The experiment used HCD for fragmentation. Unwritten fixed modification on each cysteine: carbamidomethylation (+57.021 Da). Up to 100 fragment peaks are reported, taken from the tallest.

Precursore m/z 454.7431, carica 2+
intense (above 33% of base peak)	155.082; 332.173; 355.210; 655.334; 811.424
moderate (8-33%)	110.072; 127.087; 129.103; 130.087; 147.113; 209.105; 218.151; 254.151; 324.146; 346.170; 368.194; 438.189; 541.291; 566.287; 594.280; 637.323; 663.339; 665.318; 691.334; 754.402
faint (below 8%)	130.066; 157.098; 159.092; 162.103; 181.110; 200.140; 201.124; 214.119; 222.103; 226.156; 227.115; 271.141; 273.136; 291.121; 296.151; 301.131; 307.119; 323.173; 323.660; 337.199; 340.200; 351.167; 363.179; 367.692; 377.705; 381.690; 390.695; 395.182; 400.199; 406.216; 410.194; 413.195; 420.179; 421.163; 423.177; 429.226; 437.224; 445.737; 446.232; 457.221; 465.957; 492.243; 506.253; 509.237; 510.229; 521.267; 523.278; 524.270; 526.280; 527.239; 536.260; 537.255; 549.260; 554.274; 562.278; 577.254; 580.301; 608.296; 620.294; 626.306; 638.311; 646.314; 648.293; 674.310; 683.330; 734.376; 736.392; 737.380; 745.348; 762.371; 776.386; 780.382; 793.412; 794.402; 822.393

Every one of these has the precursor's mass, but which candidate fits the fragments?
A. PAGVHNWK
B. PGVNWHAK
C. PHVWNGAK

Option B: PGVNWHAK. Matching the b and y ions to the spectrum gives 5 for A, 17 for B and 8 for C.

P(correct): 99%
Peak annotations:
110.072 Imm-H
127.087 a2
129.103 y1-18
130.087 y1-17
147.113 y1
155.082 b2
157.098 internal GV
159.092 Imm-W
181.110 internal HA-28
200.140 y2-18
201.124 y2-17
209.105 internal HA
214.119 internal VN
218.151 y2
226.156 a3
254.151 b3
271.141 internal GVN
273.136 internal NW-28
296.151 internal WH-28
301.131 internal NW
324.146 internal WH
337.199 y3-18
340.200 a4
346.170 b6^2
351.167 b4-17
355.210 y3
368.194 b4
377.705 y6^2
381.690 b7^2
395.182 internal WHA
400.199 internal VNW
406.216 y7^2
438.189 internal NWH
445.737 prec-18^2
446.232 prec-17^2
457.221 internal GVNW
523.278 y4-18
526.280 a5
536.260 b5-18
541.291 y4
554.274 b5
638.311 y5-17
655.334 y5
663.339 a6
674.310 b6-17
691.334 b6
734.376 a7
737.380 y6-17
745.348 b7-17
754.402 y6
762.371 b7
794.402 y7-17
811.424 y7